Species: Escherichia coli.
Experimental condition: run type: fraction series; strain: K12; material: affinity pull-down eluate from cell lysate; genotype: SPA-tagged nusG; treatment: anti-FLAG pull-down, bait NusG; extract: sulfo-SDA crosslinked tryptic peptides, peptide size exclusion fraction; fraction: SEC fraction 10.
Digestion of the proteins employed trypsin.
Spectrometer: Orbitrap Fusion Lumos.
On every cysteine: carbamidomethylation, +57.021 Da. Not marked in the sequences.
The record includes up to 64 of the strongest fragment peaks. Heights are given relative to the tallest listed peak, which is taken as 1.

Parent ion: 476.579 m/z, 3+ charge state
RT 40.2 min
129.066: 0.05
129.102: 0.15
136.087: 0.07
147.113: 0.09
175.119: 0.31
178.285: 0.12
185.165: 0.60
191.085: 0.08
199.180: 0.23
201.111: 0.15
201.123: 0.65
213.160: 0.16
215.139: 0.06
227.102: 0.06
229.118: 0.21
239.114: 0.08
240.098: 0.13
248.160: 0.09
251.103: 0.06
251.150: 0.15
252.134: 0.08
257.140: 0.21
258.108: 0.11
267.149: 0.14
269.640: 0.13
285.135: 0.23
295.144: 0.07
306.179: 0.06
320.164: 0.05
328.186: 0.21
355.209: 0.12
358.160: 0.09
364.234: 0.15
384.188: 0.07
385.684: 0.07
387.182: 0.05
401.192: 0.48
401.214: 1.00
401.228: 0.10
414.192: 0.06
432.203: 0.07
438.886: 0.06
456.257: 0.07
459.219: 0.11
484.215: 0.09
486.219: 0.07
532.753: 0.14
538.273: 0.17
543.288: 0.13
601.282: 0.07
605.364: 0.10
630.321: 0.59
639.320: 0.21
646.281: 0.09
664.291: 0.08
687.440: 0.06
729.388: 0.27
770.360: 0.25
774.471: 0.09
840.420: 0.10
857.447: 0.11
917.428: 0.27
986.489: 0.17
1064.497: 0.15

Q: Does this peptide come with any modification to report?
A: No reportable modification.

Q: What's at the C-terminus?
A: Arginine, written R.

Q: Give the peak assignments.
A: y1 at 175.119 | y3 at 401.214 | y3^2 at 201.111 | y4 at 538.273 | y4^2 at 269.640 | y5 at 639.320 | y5^2 at 320.164 | y6 at 770.360 | y6^2 at 385.684 | y7 at 917.428 | y7^2 at 459.219 | y8 at 1064.497 | y8^2 at 532.753 | y9^2 at 601.282 | y9^3 at 401.192 | y10^3 at 438.886 | b3 at 364.234 | y3-17 at 384.188 | a2 at 199.180 | internal HFF at 432.203

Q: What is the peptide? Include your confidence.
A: LLHFFMTHPER
Certainty: 99%
Close rivals: none found